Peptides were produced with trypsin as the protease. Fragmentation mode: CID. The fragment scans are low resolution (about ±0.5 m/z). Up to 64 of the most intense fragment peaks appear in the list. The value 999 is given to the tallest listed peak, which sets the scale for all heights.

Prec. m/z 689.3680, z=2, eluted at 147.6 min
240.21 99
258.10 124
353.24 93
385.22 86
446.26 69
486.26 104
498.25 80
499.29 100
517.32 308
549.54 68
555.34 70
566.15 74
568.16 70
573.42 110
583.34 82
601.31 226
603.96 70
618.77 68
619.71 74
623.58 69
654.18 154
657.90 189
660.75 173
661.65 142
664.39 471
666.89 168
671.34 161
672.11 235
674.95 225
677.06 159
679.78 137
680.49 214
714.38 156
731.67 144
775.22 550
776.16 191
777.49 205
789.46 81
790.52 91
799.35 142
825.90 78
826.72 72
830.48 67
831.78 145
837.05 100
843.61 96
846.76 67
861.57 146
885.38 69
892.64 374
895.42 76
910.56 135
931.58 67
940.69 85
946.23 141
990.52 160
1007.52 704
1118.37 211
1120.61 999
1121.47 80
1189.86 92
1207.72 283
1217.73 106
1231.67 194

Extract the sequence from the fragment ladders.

Precursor at m/z 689.3680 and 2+, hence neutral mass 1376.721 Da.

y series, C-terminal end first, starting from the mass of water plus a proton (19.018):
y(n) 517.32: +498.30 = an unresolved gap
y(n) 664.39: +147.07 = F
y(n) 777.49: +113.10 = L/I
y(n) 892.64: +115.15 = D
y(n) 1007.52: +114.88 = D
y(n) 1120.61: +113.09 = L/I
y(n) 1207.72: +87.11 = S
Subtracting the last y ion from MH+: 170.01 = L/I with the terminal +57.02

b series, read from the N-terminus, beginning at a proton (1.007):
b2 258.10: +257.09 = a gap (could be A + W, or C(+57.02) + P, or E + K/Q, or R + T, in either order)
b4 486.26: +228.16 = a gap (could be D + L/I, or E + V, or M + P, or N + N, in either order)
b5 601.31: +115.05 = D
b6 714.38: +113.07 = L/I
b7 861.57: +147.19 = F
b8 990.52: +128.95 = E
b10 1231.67: +241.15 = a gap (could be K/Q + L/I, in either order)
What remains between the final b ion and the whole peptide (MH+, less water)? 128.05 = K/Q

These steps get as far as (cam)-LSLDDLFE{241.15}(K/Q), leaving the gaps open. L stands for leucine or isoleucine, which have the same mass.

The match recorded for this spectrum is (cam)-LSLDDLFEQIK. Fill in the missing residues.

- QI: calculated 241.143, observed 241.15
The whole peptide comes to 1376.719 Da, against 1376.721 measured.

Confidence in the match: 85%
Peak assignments: 1120.61 -> y9; 1007.52 -> y8; 664.39 -> y5; 892.64 -> y7; 517.32 -> y4; 1207.72 -> y10; 601.31 -> b5; 680.49 -> p-H2O^2+; 777.49 -> y6; 1231.67 -> b10; 990.52 -> b8; 714.38 -> b6; 861.57 -> b7; 258.10 -> b2; 486.26 -> b4; 499.29 -> y4-H2O; 240.21 -> b2-H2O; 353.24 -> b3-H2O; 583.34 -> b5-H2O; 1121.47 -> y9 isotope